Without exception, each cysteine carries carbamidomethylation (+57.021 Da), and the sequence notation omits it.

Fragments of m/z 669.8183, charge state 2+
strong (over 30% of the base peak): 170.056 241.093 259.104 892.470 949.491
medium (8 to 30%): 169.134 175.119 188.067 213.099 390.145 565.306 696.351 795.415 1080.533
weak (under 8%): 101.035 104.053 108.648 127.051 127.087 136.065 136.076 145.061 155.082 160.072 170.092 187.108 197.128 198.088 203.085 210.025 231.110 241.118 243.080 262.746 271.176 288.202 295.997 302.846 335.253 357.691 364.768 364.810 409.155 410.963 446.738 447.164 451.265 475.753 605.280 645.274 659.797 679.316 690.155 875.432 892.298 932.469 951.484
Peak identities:
m/z 175.119: y1 +R
m/z 288.202: y2 +L
m/z 451.265: y3 +Y
m/z 565.306: y4 +N
m/z 696.351: y5 +M
m/z 795.415: y6 +V
m/z 892.470: y7 +P
m/z 446.738: y7^2
m/z 949.491: y8 +G
m/z 1080.533: y9 +M
m/z 101.035: b1 +[Carbamyl]-G
m/z 188.067: b2 +S
m/z 259.104: b3 +A
m/z 390.145: b4 +M
m/z 447.164: b5 +G
m/z 271.176: y2-NH3
m/z 679.316: y5-NH3
m/z 875.432: y7-NH3
m/z 932.469: y8-NH3
m/z 170.056: b2-H2O
m/z 241.093: b3-H2O
m/z 160.072: a2
m/z 231.110: a3
m/z 127.087: GP-CO internal
m/z 155.082: GP internal
m/z 169.134: PV-CO internal
m/z 197.128: PV internal
m/z 203.085: AM internal
m/z 409.155: MNY internal
m/z 104.053: Imm-M
m/z 136.076: Imm-Y
Matches: {"[Carbamyl]-GSAMGPVMNYLR": 0.90}
Mods: carbamylation on the N-terminus; Elemental formula: C56H91N17O17S2; Calculated mass: 1337.6220 Da; Error: +0.0 ppm; Matched intensity: 85%; Bonds covered: 11 of 11; Source protein: Coilin (COIL, Q8RWK8); Protein's organism: Arabidopsis thaliana; Observed mass: 1337.622 Da

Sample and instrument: Species: Arabidopsis thaliana. Recorded for this sample: strain: Col-0; material: seedlings; time: 2 weeks old. Cleavage enzyme: trypsin. Acquisition: HCD on Q Exactive.